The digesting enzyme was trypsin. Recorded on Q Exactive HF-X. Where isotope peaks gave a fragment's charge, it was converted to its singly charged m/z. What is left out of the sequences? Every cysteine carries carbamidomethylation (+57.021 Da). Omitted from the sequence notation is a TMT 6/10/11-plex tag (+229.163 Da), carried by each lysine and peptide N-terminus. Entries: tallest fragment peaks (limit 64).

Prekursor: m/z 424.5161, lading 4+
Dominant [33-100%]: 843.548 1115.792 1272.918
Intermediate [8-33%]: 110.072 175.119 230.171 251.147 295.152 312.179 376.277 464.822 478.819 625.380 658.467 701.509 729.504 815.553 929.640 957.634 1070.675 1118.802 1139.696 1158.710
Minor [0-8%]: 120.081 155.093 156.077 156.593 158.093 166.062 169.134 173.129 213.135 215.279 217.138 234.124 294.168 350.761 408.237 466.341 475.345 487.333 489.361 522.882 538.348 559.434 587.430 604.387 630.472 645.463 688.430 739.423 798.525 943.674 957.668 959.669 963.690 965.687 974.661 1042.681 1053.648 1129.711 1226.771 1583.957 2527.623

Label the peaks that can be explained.
ion	m/z
imm(H)	110.072
y2^2	156.593
y1-17	158.093
y1	175.119
y3^2	213.135
intact tag	230.171
y2-18	294.168
y2-17	295.152
y2	312.179
y3-17	408.237
b5^2	478.819
y4	538.348
a1	559.434
b1	587.430
y5	625.380
a2	630.472
b2	658.467
a3	701.509
b3	729.504
y6	739.423
a4	815.553
b4	843.548
a6	1042.681
b6-17	1053.648
b6	1070.675
b7-18	1139.696

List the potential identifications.
KAANLNSIIHR
Estimated confidence: very high
Close rivals: none

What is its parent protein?
Homeobox protein cut-like 1 (CUX1, P39880), residues 1480 to 1490.

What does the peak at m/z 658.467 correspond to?
You are looking at b2 at m/z 658.467, which corresponds to the first 2 residues (KA), charge 1+.

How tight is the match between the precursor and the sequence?
Calculated m/z: 424.5162; error: -0.2 ppm.

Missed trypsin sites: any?
The enzyme failed to cut after K1, giving a count of 1.